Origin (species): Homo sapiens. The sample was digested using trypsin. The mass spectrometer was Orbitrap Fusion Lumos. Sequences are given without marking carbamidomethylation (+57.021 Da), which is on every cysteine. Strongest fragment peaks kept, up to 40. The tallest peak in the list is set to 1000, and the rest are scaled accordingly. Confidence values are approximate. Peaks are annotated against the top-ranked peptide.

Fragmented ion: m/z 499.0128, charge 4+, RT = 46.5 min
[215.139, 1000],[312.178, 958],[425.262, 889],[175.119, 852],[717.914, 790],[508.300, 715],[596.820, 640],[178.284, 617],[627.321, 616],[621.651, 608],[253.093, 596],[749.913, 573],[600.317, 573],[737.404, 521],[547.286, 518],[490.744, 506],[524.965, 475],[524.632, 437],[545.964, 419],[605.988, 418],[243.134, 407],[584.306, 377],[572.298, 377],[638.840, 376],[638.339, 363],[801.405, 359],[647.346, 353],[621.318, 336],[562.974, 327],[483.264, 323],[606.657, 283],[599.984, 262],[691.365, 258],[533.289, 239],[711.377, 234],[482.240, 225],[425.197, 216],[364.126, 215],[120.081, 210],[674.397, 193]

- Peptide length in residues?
  Residues: 16.

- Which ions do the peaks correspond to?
  175.12 [y(1) +R], 312.18 [y(2) +H], 425.26 [y(3) +I], 572.30 [y(4) +M(ox)], 801.41 [y(6) +TQ], 749.91 [y(12)^2], 545.96 [y(13)^3 +H], 584.31 [y(14)^3 +D], 627.32 [y(15)^3 +E], 243.13 [b(2) +IE], 490.74 [b(8)^2], 547.29 [b(9)^2 +L], 596.82 [b(10)^2 +V], 647.35 [b(11)^2 +T], 711.38 [b(12)^2 +Q], 508.30 [y(4)-CH4SO], 737.40 [y(6)-CH4SO], 717.91 [y(12)-CH4SO^2], 638.34 [b(11)-H2O^2], 215.14 [a(2)], 253.09 [internal DH], 638.84 [b(11)-H2O^2 isotope]

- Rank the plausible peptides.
  IEDHSIRELVTQM(ox)IHR
Estimated probability: 0.99
Could also be: none